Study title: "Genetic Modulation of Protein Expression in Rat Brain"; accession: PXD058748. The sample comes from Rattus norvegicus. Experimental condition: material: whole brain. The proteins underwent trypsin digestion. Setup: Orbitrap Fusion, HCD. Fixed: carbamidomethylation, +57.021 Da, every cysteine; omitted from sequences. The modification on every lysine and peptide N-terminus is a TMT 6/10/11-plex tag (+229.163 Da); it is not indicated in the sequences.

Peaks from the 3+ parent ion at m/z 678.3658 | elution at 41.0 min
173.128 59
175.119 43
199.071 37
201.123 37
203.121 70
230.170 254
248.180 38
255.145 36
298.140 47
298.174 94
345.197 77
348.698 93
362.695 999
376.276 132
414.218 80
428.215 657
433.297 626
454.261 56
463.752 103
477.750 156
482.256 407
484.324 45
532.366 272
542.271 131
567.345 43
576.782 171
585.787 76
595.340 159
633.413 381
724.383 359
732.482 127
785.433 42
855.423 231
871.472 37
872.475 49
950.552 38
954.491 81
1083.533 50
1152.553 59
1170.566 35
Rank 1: DHIEMVESMVTVGK
Reliability: secure
Precursor mass error: +0.8 ppm | Intensity explained: 89% | Protein match: Adenosine 5'-monophosphoramidase HINT3 (Hint3, Q8K3P7) | Organism: Rattus norvegicus | Observed mass: 2032.076 Da | Stretches of unproven order: none
Peaks accounted for:
173.128 59 internal VT-CO
175.119 43 none
199.071 37 none
201.123 37 internal VT
203.121 70 none
230.170 254 tag ion
248.180 38 none
255.145 36 none
298.140 47 none
298.174 94 b3^2+
345.197 77 b1
348.698 93 none
362.695 999 b4^2+
376.276 132 y1
414.218 80 none
428.215 657 b5^2+
433.297 626 y2
454.261 56 a2
463.752 103 none
477.750 156 b6^2+
482.256 407 b2
484.324 45 none
532.366 272 y3
542.271 131 b7^2+
567.345 43 a3
576.782 171 b8-H2O^2+
585.787 76 b8^2+
595.340 159 b3
633.413 381 y4
724.383 359 b4
732.482 127 y5
785.433 42 none
855.423 231 b5
871.472 37 none
872.475 49 none
950.552 38 y7
954.491 81 b6
1083.533 50 b7
1152.553 59 b8-H2O
1170.566 35 b8